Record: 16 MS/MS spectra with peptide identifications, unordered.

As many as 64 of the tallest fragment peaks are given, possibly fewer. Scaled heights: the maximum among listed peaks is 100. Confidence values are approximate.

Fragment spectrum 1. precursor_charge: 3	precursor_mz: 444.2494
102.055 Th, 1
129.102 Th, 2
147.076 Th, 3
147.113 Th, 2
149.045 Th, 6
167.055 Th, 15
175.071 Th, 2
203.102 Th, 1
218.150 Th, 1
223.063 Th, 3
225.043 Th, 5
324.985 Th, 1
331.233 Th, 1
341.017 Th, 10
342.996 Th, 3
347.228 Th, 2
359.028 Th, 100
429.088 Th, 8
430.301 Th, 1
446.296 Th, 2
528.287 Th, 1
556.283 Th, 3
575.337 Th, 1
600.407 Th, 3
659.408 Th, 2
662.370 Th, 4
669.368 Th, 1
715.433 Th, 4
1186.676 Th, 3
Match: GSSRPALSEVSLK [very likely, 90%]
Order not shown by the fragments: G1-S2, S3-A6, S11-L12
Fragment assignments:
ion	m/z
y6	662.37
b6	556.28
y11	1186.68
y4	446.30
y3	347.23
y1	147.11
y1-H2O	129.10
y5	575.34
a6	528.29
imm(E)	102.06
b7	669.37

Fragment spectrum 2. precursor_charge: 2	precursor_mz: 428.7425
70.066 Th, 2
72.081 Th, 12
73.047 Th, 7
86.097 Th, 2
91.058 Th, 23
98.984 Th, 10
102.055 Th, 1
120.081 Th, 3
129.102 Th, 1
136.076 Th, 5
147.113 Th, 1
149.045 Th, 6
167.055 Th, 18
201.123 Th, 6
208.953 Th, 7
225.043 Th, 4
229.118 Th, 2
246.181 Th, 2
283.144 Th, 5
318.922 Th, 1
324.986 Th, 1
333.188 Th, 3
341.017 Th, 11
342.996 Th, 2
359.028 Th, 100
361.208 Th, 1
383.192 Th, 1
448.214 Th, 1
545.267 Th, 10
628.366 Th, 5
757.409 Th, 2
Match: VEGPIDVK [very likely, 90%]
Order not shown by the fragments: G3-P4
Fragment assignments:
ion	m/z
imm(V)	72.08
a2	201.12
y6	628.37
b2	229.12
imm(L/I)	86.10
y2	246.18
imm(P)	70.07
y7	757.41
b4	383.19
y1	147.11
y1-H2O	129.10
y3	361.21
imm(E)	102.06

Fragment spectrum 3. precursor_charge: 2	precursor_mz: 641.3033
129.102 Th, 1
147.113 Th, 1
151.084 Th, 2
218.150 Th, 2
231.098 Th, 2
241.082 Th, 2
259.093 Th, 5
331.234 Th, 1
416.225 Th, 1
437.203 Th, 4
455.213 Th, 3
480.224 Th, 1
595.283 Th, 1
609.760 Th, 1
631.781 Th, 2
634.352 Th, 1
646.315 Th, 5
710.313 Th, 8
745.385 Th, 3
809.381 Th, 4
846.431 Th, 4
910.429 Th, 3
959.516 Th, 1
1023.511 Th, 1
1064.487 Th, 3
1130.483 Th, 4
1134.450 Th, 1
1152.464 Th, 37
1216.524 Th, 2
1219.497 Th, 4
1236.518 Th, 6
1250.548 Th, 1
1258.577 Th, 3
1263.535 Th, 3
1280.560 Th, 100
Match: EELTVTETGM(+15.99)R [very likely, 90%]
Order not shown by the fragments: T6-E7, T8-R11
Fragment assignments:
ion	m/z
y6	710.31
y6-CH4SO	646.32
b2	259.09
y8-CH4SO	846.43
y7	809.38
y8	910.43
y7-CH4SO	745.39
b4-H2O	455.21
a2	231.10
b2-H2O	241.08
y4	480.22
y9-CH4SO	959.52
y4-CH4SO	416.23
y9	1023.51

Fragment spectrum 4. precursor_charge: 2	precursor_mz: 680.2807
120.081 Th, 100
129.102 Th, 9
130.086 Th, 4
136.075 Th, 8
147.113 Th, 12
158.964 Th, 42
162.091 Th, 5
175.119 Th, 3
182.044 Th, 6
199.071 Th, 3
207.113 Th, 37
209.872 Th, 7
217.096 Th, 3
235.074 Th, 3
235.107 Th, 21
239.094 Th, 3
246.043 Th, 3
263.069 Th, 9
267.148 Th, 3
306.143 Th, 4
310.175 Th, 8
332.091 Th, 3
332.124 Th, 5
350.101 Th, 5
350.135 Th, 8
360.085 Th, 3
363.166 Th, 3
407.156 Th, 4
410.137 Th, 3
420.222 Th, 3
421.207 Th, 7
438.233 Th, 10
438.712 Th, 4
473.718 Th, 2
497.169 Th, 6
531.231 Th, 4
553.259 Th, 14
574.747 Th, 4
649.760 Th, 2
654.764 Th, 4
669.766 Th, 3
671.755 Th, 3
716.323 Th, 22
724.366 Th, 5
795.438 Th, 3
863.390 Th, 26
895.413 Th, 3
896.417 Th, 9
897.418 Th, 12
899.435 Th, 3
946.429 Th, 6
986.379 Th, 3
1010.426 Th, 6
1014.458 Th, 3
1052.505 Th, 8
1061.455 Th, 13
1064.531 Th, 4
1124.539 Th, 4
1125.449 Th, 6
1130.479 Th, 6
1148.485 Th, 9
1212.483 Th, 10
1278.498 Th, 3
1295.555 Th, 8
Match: FSDM(+15.99)FYDQYK [near certain, 99%]
Order not shown by the fragments: none
Fragment assignments:
ion	m/z
imm(F)	120.08
a2	207.11
y6	863.39
y5	716.32
b2	235.11
y4	553.26
y8-CH4SO	1061.46
y1	147.11
y3	438.23
y9	1212.48
y9-CH4SO	1148.49
y1-H2O	129.10
int DM(+15.99)	263.07
b3	350.14
y2	310.18
imm(Y)	136.08
y3-NH3	421.21
y7	1010.43
y7-CH4SO	946.43
y8	1125.45
b4	497.17
int SDM(+15.99)	350.10
b3-H2O	332.12
y1-NH3	130.09
int YDQ	407.16
b2-H2O	217.10
int DM(+15.99)-CO	235.07
y3-H2O	420.22
int DM(+15.99)F	410.14
int SDM(+15.99)-H2O	332.09
b8-CH4SO	986.38

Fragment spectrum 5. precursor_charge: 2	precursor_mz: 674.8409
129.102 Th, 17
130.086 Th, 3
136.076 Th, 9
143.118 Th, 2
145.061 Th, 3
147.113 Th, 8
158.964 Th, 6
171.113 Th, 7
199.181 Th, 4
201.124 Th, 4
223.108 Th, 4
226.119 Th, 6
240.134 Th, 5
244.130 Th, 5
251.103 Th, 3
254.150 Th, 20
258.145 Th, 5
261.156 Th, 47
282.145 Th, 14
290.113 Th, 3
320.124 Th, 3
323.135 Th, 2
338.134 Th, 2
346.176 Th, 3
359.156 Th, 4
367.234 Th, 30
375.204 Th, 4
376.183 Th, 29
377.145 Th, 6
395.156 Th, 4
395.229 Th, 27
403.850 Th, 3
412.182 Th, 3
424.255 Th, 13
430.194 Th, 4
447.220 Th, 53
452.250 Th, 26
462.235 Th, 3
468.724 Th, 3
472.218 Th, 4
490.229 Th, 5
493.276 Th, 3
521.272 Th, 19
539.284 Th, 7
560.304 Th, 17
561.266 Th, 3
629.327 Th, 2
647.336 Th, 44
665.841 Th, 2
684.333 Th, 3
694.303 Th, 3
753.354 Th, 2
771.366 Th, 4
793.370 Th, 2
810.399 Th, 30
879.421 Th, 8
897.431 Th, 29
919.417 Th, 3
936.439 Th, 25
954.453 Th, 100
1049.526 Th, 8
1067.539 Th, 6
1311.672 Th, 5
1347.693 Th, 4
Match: (-17.03)-QGILGSYSIADNK [near certain, 99%]
Order not shown by the fragments: Q1-I3
Fragment assignments:
ion	m/z
y9	954.45
y4	447.22
y2	261.16
y6	647.34
y7	810.40
a4	367.23
y8	897.43
y3	376.18
b4	395.23
b5	452.25
y9-H2O	936.44
a3	254.15
b6-H2O	521.27
y5	560.30
y1-H2O	129.10
b3	282.15
a5	424.26
imm(Y)	136.08
y8-H2O	879.42
y10-H2O	1049.53
y1	147.11
int GI	171.11
b6	539.28
y10	1067.54
int LGS	258.15
int LGS-H2O	240.13
y2-NH3	244.13
int GSYS	395.16
y3-NH3	359.16
b8-H2O	771.37
y4-NH3	430.19
int SY-CO	223.11
int SI	201.12
int SY	251.10
b7-H2O	684.33
y9-H2O^2	468.72
int GS	145.06
y1-NH3	130.09
int SYS-H2O	320.12
int GI-CO	143.12
precursor-H2O^2	665.84
y6-H2O	629.33
int SYS	338.13
y7-NH3	793.37

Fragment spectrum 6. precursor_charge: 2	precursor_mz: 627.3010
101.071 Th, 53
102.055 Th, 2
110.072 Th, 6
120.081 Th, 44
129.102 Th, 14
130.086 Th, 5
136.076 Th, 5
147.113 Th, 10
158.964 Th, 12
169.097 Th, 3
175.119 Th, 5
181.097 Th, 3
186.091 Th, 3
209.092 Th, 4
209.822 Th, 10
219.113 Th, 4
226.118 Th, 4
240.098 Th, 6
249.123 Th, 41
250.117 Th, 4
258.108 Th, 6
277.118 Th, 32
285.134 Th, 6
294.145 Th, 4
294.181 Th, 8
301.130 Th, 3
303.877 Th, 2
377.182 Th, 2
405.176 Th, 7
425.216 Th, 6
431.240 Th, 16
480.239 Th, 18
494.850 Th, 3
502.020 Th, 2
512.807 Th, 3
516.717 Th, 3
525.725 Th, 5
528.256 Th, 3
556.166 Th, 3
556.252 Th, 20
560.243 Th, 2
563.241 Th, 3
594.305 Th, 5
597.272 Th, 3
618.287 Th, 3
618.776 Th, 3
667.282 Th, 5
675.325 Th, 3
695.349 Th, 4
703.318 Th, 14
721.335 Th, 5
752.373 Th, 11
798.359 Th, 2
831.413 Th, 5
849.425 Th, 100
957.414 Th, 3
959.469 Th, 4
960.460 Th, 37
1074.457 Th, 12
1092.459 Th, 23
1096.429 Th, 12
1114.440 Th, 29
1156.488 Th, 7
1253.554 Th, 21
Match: FEQPGTYHFK [near certain, 99%]
Order not shown by the fragments: F1-E2
Fragment assignments:
ion	m/z
y7	849.43
imm(Q)	101.07
imm(F)	120.08
a2	249.12
y8-NH3	960.46
b2	277.12
int PGTYH	556.25
y8-H2O^2	480.24
y3	431.24
y1-H2O	129.10
int PGTYHF	703.32
y6	752.37
y1	147.11
y2	294.18
b3	405.18
int EQ	258.11
y7^2	425.22
imm(H)	110.07
int HF	285.13
int EQ-H2O	240.10
imm(Y)	136.08
y4	594.31
y7-H2O	831.41
y1-NH3	130.09
y5	695.35
int QP	226.12
y8-H2O	959.47
int YH	301.13
a3	377.18
imm(E)	102.06

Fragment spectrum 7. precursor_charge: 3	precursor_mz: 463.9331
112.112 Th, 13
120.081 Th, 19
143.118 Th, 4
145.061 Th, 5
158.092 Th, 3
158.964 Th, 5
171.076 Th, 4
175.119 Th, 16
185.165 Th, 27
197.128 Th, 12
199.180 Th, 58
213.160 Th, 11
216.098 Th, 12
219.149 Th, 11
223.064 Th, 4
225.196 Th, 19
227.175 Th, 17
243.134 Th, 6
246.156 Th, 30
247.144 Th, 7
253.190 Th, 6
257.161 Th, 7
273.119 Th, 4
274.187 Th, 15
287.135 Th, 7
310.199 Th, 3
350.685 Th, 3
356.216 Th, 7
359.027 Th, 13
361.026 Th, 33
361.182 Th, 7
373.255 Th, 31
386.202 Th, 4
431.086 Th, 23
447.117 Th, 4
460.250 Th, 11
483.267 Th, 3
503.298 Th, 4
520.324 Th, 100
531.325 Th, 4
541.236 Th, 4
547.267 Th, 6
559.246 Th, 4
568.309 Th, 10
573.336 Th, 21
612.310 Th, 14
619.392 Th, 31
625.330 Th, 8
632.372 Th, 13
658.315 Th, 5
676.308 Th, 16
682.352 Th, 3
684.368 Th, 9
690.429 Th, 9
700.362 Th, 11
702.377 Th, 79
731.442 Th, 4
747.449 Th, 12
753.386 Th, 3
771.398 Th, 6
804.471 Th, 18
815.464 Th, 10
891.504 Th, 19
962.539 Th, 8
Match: IVSGAASGGAVFVVR [near certain, 99%]
Order not shown by the fragments: I1-V2, S3-A5
Fragment assignments:
ion	m/z
y4	520.32
y3	373.26
y5	619.39
a2	185.17
y9	891.50
imm(F)	120.08
y8	804.47
y1	175.12
y2	274.19
int SGA	216.10
y7	747.45
int VF-CO	219.15
b2	213.16
b9	700.36
b7-H2O	568.31
y6	690.43
y10	962.54
b8-H2O	625.33
int VF	247.14
int SGAA	287.14
y2-NH3	257.16
b10	771.40
int SG	145.06
int ASGG	273.12
y4-NH3	503.30
b10-H2O	753.39
y1-NH3	158.09
b9-H2O	682.35
y5^2	310.20

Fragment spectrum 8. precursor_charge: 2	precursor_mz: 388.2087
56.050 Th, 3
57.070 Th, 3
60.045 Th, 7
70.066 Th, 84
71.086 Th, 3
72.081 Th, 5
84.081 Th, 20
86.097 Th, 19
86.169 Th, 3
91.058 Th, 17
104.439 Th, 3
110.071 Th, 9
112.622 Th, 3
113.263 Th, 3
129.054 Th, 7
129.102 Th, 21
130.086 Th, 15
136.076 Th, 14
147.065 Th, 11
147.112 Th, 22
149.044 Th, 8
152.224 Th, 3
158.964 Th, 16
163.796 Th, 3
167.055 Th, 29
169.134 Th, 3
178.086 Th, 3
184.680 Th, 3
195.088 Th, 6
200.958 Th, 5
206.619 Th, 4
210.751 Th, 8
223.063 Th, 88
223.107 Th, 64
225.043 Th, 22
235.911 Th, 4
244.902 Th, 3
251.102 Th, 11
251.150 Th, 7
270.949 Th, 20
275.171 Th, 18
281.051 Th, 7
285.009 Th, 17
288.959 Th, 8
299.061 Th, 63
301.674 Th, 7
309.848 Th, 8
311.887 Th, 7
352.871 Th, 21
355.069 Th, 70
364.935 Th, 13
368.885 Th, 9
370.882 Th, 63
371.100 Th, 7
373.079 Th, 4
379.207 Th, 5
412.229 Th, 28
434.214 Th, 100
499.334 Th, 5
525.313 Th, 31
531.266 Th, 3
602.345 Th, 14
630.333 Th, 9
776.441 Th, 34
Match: SYIHGAK [very likely, 95%]
Order not shown by the fragments: S1-Y2, G5-A6
Fragment assignments:
ion	m/z
a2	223.11
y5	525.31
y4	412.23
y1	147.11
y1-H2O	129.10
imm(K-NH3)	84.08
imm(L/I)	86.10
y3	275.17
y1-NH3	130.09
imm(Y)	136.08
b2	251.10
imm(H)	110.07
a1	60.05
int IHGA	379.21
y4^2	206.62

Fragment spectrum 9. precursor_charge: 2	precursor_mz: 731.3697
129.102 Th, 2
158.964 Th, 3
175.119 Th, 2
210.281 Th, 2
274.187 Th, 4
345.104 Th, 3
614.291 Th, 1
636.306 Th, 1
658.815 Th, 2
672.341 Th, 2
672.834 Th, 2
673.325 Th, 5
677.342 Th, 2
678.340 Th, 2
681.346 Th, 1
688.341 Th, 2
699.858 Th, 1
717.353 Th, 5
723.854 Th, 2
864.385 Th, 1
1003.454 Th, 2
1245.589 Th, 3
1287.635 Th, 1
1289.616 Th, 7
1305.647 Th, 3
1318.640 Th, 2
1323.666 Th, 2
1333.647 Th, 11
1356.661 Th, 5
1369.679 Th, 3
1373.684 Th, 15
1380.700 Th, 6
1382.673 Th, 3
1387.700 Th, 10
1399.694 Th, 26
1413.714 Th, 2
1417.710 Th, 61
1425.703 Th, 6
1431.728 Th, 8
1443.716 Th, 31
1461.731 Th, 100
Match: QLLDKM(+15.99)PSSGDVR [very likely, 90%]
Order not shown by the fragments: Q1-K5, P7-D11
Fragment assignments:
ion	m/z
precursor	1461.73
y7	717.35
y2	274.19
y1	175.12
b12	1287.64
y8	864.39

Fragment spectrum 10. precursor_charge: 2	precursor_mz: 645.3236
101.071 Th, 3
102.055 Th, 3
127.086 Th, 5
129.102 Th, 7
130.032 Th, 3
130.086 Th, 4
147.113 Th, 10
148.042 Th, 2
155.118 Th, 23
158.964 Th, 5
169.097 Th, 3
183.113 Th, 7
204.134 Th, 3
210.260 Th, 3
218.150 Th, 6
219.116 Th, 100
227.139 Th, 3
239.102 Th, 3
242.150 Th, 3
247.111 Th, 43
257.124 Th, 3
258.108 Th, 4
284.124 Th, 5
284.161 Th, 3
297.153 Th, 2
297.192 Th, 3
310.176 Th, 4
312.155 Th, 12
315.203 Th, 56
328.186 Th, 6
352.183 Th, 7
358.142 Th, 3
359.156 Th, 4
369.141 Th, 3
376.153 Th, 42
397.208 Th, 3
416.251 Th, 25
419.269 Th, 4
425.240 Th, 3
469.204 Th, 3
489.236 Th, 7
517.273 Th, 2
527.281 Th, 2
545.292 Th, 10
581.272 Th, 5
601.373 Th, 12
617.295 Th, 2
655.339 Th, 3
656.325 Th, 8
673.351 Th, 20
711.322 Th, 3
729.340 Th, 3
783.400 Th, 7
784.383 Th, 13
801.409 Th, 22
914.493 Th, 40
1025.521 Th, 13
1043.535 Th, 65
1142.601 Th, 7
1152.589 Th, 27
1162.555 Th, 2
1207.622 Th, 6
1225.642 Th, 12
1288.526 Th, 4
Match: M(+15.99)VELQQETPAK [near certain, 99%]
Order not shown by the fragments: none
Fragment assignments:
ion	m/z
a2	219.12
y9	1043.54
y3	315.20
b2	247.11
b3	376.15
y8	914.49
y4	416.25
y7	801.41
y6	673.35
y7-NH3	784.38
y9-H2O	1025.52
b3-CH4SO	312.16
y1	147.11
y5	545.29
y6-NH3	656.33
b4	489.24
y1-H2O	129.10
b2-CH4SO	183.11
y10	1142.60
y7-H2O	783.40
y2	218.15
int QET	359.16
y1-NH3	130.09
int QE	258.11
b4-CH4SO	425.24
b3-H2O	358.14
y6-H2O	655.34
imm(E)	102.06
imm(Q)	101.07
int LQ	242.15
int QQ	257.12
y3-H2O	297.19
int PA	169.10
y5-H2O	527.28
b5	617.30

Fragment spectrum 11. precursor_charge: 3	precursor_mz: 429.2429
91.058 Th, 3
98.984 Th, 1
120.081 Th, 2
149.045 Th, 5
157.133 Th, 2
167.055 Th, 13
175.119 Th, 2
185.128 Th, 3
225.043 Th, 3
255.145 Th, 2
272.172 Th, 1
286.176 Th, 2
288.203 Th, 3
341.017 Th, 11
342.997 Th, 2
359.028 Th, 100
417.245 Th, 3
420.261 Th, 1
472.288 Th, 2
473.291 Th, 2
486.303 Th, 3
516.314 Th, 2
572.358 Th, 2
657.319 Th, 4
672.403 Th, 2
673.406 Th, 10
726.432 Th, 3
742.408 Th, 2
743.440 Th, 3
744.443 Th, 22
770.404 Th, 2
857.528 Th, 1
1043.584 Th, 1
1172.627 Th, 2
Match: LEREELVEIR [very likely, 90%]
Order not shown by the fragments: R3-E5
Fragment assignments:
ion	m/z
b5	657.32
y3	417.25
y2	288.20
y9	1172.63
y4	516.31
b6	770.40
y1	175.12
a6	742.41
y8	1043.58

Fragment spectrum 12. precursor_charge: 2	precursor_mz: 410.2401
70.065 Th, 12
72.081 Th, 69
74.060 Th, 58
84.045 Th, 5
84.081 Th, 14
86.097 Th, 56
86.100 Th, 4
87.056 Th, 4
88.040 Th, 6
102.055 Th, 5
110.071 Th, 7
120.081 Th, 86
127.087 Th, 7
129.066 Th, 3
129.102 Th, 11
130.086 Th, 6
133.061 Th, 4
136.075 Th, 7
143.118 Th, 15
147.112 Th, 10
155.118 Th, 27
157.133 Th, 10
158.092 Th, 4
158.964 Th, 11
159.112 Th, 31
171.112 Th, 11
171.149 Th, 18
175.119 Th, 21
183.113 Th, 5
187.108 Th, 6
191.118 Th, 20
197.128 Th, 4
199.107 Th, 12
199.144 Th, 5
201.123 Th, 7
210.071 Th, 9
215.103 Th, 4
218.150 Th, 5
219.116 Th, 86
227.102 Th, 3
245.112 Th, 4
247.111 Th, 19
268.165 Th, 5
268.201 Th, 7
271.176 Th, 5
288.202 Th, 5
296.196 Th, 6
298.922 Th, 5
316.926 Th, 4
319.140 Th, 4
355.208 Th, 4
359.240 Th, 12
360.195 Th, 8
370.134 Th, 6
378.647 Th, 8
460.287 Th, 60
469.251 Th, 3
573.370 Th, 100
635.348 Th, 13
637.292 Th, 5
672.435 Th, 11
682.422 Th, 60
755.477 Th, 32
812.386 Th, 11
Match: M(+15.99)VITALR [near certain, 99%]
Order not shown by the fragments: none
Fragment assignments:
ion	m/z
y5	573.37
a2	219.12
imm(V)	72.08
y4	460.29
imm(T)	74.06
imm(L/I)	86.10
y1	175.12
b2	247.11
y3	359.24
y6	672.44
b3	360.20
b3-CH4SO	296.20
y2-NH3	271.18
y2	288.20
b2-CH4SO	183.11
y1-NH3	158.09

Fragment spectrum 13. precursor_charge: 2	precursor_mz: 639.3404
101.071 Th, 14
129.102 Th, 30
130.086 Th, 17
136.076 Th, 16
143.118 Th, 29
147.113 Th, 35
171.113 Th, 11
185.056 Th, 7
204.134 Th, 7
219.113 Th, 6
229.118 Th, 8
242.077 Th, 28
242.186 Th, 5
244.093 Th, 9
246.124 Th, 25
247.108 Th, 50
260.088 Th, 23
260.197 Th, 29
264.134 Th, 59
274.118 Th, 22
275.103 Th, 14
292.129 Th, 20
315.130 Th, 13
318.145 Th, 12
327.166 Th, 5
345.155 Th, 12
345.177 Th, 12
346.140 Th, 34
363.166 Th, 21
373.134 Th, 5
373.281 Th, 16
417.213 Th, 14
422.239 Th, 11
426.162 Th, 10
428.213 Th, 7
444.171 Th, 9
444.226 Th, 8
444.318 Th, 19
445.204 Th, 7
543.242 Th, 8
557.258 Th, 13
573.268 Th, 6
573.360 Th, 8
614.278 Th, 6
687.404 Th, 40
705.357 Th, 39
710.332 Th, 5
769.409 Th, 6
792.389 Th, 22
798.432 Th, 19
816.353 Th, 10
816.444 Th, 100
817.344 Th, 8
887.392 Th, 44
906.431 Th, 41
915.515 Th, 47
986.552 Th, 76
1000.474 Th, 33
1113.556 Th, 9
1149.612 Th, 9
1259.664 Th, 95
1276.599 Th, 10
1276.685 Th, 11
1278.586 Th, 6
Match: QYAVENEALLK [near certain, 99%]
Order not shown by the fragments: none
Fragment assignments:
ion	m/z
y7	816.44
y9	986.55
a2	264.13
y8	915.52
b8-H2O	887.39
y6	687.40
y1	147.11
b3-NH3	346.14
b9-H2O	1000.47
y1-H2O	129.10
int AV-CO	143.12
y2	260.20
b2-H2O	274.12
b3	363.17
b2	292.13
y4	444.32
y7-H2O	798.43
y1-NH3	130.09
imm(Y)	136.08
y3	373.28
b2-NH3	275.10
a1	101.07
int NEA	315.13
b3-H2O	345.16
int AV	171.11
b7-H2O	816.35
y10	1149.61
int ENEA	444.17
int EN	244.09
b10-H2O	1113.56
b4-H2O	444.23
b7-NH3	817.34
int VE	229.12
y5	573.36
b4-NH3	445.20
int NEAL	428.21
b5-H2O	573.27
int ENE	373.13
y2-H2O	242.19

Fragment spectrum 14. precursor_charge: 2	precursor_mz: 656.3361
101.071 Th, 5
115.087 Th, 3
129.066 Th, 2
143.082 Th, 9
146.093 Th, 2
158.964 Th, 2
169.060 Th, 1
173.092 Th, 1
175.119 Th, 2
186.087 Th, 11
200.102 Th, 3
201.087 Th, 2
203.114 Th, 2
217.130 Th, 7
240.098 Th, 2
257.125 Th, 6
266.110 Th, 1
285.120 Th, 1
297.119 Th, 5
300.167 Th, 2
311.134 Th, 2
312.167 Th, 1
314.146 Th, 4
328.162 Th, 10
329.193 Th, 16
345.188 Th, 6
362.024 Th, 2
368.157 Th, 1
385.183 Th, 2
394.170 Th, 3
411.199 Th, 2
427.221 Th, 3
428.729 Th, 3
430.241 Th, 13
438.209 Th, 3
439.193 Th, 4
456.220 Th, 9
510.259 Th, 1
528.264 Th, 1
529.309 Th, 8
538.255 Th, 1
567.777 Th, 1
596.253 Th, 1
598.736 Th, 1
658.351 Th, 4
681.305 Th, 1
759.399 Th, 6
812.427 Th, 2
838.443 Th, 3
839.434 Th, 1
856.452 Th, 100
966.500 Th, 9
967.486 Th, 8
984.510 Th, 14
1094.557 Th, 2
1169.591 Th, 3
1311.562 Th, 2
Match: AAGQQPTEVTPGR [near certain, 99%]
Order not shown by the fragments: P11-G12
Fragment assignments:
ion	m/z
y8	856.45
y3	329.19
y9	984.51
y4	430.24
int GQ	186.09
b4	328.16
b2	143.08
y9-H2O	966.50
b5	456.22
y5	529.31
y9-NH3	967.49
int QQ	257.13
y7	759.40
imm(Q)	101.07
int GQQ	314.15
y6	658.35
b5-NH3	439.19
a2	115.09
y8^2	428.73
y8-H2O	838.44
int PTEV	427.22
b5-H2O	438.21
b3	200.10
y11	1169.59
b4-NH3	311.13
y1	175.12
int AG	129.07
int AGQQ	385.18
int GQQP	411.20
y10-H2O	1094.56
a4	300.17
y3-NH3	312.17
int PTEVT	528.26

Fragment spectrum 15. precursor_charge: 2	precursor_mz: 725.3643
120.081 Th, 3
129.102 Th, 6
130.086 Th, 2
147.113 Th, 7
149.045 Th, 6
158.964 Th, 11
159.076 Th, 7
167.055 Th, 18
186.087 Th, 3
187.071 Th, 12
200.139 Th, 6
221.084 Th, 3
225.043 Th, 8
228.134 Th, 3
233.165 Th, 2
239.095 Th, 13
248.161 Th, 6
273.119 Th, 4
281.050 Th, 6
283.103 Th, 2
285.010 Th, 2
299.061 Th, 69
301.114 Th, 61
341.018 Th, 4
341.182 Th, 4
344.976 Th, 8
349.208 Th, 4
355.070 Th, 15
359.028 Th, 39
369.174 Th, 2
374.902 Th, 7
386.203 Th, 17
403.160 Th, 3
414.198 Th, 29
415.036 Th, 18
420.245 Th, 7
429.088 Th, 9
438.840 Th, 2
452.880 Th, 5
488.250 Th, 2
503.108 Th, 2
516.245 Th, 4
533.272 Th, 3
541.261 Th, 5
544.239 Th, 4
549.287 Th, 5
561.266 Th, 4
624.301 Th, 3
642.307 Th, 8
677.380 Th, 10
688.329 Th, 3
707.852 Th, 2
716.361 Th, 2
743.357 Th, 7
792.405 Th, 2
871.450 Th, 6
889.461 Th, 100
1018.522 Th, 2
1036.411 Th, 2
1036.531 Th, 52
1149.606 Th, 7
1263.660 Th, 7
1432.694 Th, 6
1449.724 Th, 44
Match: DANLFPDKEATTK [near certain, 99%]
Order not shown by the fragments: D1-A2
Fragment assignments:
ion	m/z
y8	889.46
b3	301.11
y9	1036.53
precursor	1449.72
b4	414.20
a4	386.20
b2	187.07
y6	677.38
int PDKEAT	642.31
y1	147.11
y11	1263.66
y4	420.25
a2	159.08
y10	1149.61
int NL-CO	200.14
y2	248.16
y8-H2O	871.45
y1-H2O	129.10
int PDKEA	541.26
y5	549.29
y3	349.21
a3	273.12
int PDK	341.18
b5-NH3	544.24
b5	561.27
int NL	228.13
int AN	186.09
a5	533.27
imm(F)	120.08
y9-H2O	1018.52
y7	792.41
b3-H2O	283.10
int FPDK	488.25
y1-NH3	130.09
precursor-H2O^2	716.36

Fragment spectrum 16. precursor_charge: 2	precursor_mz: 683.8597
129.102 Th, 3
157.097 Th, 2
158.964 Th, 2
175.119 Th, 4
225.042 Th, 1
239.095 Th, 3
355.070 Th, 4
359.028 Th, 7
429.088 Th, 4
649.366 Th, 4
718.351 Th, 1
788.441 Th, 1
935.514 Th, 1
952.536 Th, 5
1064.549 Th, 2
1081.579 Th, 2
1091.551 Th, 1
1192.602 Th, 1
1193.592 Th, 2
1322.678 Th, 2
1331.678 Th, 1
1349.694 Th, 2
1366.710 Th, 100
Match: GVEEFRPYITR [near certain, 99%]
Order not shown by the fragments: G1-V2, F5-R6, P7-I9
Fragment assignments:
ion	m/z
precursor	1366.71
y7	952.54
y1	175.12
y5	649.37
a2	129.10
y8	1081.58
b2	157.10
y8-NH3	1064.55
y9-NH3	1193.59
y7-NH3	935.51
b10	1192.60
b9	1091.55
b6	718.35
y6-NH3	788.44

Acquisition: The sample was prepared from Nitrososphaera viennensis EN76. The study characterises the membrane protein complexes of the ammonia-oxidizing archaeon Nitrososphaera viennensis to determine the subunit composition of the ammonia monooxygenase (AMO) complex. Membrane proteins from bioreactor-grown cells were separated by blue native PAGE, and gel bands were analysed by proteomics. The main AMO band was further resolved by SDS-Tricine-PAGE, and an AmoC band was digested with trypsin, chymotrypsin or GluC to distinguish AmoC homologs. The peptides come from proteins digested with trypsin. Data were collected on Q Exactive HF. These are deconvoluted peaks, so an ion of higher charge, the precursor included, can appear at its 1+ m/z.